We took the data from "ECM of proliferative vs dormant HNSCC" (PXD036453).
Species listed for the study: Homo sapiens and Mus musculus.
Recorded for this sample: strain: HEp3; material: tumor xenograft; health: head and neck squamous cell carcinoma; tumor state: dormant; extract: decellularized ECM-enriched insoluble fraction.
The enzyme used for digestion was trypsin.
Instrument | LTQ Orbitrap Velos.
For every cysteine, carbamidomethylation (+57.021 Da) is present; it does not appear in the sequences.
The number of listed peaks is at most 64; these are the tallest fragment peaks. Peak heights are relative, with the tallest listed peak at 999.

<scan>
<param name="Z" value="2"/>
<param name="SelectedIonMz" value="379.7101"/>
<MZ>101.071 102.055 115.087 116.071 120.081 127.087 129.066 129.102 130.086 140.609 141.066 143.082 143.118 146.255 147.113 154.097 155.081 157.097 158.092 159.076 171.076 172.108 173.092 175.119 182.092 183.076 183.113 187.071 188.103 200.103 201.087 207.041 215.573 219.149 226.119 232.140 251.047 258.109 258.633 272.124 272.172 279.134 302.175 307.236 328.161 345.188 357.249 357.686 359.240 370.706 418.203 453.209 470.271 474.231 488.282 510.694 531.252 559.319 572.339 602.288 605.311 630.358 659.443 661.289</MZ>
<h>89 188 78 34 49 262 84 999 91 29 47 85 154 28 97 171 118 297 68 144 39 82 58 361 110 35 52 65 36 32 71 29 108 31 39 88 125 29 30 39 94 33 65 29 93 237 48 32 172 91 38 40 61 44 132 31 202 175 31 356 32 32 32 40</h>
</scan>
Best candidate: QAAEALR
Match confidence: low, 50%
Other contenders: QAAEAIR (low, 50%)
Leucine and isoleucine cannot be told apart here.
What each peak is, taking the likeliest candidate: a_1 101.071; immonium E 102.055; y_1-NH3 158.092; a_2 172.108; y_1 175.119; b_2-H2O 182.092; b_2-NH3 183.076; b_2 200.103; internal-AAE 272.124; y_3 359.240; parent-H2O^2 370.706; b_5-H2O 453.209; y_4-H2O 470.271; y_4 488.282; y_5 559.319; y_6 630.358